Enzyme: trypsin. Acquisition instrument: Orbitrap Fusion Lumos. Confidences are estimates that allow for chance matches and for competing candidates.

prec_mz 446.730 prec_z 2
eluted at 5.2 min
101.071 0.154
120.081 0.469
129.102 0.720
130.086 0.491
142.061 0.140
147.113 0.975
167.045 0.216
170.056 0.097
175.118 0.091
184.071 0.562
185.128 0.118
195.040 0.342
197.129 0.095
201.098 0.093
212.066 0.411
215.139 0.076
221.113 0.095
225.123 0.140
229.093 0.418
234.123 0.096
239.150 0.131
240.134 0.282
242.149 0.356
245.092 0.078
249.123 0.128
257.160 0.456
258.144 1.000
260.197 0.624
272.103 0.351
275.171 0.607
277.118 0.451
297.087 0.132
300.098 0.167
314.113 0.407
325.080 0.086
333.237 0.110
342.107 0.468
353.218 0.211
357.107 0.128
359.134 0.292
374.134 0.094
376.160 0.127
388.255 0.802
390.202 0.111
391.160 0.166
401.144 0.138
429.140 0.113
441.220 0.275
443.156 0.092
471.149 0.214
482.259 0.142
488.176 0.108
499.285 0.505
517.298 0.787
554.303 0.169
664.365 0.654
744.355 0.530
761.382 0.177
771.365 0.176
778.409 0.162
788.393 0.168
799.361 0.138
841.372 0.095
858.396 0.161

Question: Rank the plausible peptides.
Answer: NNFEIQK - very high

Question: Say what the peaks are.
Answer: 101.07 -> imm Q, 120.08 -> imm F, 129.10 -> y1-H2O, 130.09 -> y1-NH3, 147.11 -> y1, 201.10 -> a2, 212.07 -> b2-NH3, 229.09 -> b2, 242.15 -> internal-IQ, 249.12 -> internal-FE-CO, 257.16 -> y2-H2O, 258.14 -> y2-NH3, 275.17 -> y2, 277.12 -> internal-FE, 359.13 -> b3-NH3, 376.16 -> b3, 388.26 -> y3, 390.20 -> internal-FEI, 391.16 -> internal-NFE, 488.18 -> b4-NH3, 499.29 -> y4-H2O, 517.30 -> y4, 664.37 -> y5, 761.38 -> y6-NH3, 778.41 -> y6

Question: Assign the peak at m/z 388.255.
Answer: What appears at m/z 388.255 is y3, namely the last 3 residues (IQK), charge 1+.